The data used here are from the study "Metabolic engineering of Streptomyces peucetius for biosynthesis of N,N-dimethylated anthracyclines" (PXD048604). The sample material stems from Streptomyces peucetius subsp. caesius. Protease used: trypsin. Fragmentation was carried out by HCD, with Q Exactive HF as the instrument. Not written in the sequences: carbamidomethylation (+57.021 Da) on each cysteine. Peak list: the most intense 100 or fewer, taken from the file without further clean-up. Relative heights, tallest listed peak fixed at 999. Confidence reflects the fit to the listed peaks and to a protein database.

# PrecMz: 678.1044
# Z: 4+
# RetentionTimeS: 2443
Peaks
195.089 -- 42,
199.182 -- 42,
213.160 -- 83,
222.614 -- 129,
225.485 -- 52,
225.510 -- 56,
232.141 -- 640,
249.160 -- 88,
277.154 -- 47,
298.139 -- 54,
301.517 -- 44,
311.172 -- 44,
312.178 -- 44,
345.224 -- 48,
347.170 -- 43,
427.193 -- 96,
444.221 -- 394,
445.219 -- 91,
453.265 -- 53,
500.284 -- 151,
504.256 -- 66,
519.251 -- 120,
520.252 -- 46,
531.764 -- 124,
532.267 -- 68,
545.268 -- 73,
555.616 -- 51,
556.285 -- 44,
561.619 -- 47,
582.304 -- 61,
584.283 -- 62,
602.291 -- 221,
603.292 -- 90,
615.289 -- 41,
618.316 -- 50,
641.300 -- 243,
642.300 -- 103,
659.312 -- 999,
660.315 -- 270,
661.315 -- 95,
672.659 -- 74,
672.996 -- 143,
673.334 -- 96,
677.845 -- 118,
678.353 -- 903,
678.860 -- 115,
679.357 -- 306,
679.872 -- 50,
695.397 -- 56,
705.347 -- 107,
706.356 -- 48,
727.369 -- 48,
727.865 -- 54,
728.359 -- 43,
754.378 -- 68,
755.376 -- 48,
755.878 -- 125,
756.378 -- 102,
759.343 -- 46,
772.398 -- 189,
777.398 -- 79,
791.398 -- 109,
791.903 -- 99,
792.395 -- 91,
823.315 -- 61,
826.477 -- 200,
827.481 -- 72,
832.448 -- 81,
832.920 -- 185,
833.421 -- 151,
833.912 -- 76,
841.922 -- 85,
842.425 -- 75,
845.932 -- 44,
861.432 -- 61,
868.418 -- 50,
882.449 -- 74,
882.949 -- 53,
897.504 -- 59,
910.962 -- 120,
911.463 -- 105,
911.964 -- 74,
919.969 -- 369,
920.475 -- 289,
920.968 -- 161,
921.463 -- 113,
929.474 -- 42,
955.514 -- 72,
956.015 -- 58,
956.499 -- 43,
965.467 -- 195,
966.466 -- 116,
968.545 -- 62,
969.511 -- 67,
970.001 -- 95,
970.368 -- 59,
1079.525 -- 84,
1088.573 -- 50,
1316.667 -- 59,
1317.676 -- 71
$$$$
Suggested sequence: LVMHTLHNAALDHGATVGVLGGTPDGR
Certainty: 0.99
Formula: C116H189N37O36S
Explained intensity: 56%
Backbone bonds with an ion: 19 of 26
Source protein: GNAT family N-acetyltransferase (OGH68_24725, A0ABY6IBI6)
Organism: Streptomyces peucetius
Neutral mass: 2708.388 Da
Order not fixed by the main ion series: L1-V2, M3-T5, L11-D12, V17-G18, G26-R27
Identified fragments: {"195.089": "int. HG", "213.160": "b2", "222.614": "y4^2+", "232.141": "y2", "347.170": "y3", "427.193": "y4-NH3", "444.221": "y4", "504.256": "b14^3+", "545.268": "y5", "556.285": "y12-NH3^2+", "561.619": "b16^3+", "582.304": "b5", "584.283": "y6-H2O", "602.291": "y6", "603.292": "y6 isotope", "641.300": "y7-H2O", "642.300": "y7-H2O isotope", "659.312": "y7", "660.315": "y7 isotope", "661.315": "y7 2nd isotope", "695.397": "b6", "727.369": "b13^2+", "727.865": "b13^2+ isotope", "754.378": "y8-H2O", "755.376": "y8-H2O isotope", "755.878": "b14^2+", "756.378": "b14^2+ isotope", "772.398": "y8", "791.398": "b15^2+", "791.903": "b15^2+ isotope", "832.448": "b7", "832.920": "b16-H2O^2+", "833.421": "b16-H2O^2+ isotope", "841.922": "b16^2+", "842.425": "b16^2+ isotope", "882.449": "y19^2+", "882.949": "y19^2+ isotope", "910.962": "b18-H2O^2+", "911.463": "b18-H2O^2+ isotope", "911.964": "b18-H2O^2+ 2nd isotope", "919.969": "b18^2+", "920.475": "b18^2+ isotope", "929.474": "b8-NH3", "969.511": "b19^2+", "1088.573": "b10", "1316.667": "b12", "1317.676": "b12 isotope"}
Probably mixed in: YMHNYNFPPYSVGETGR (3+, m/z 677.97): y5 519.251, b6 823.315, y8 868.418, y9 965.467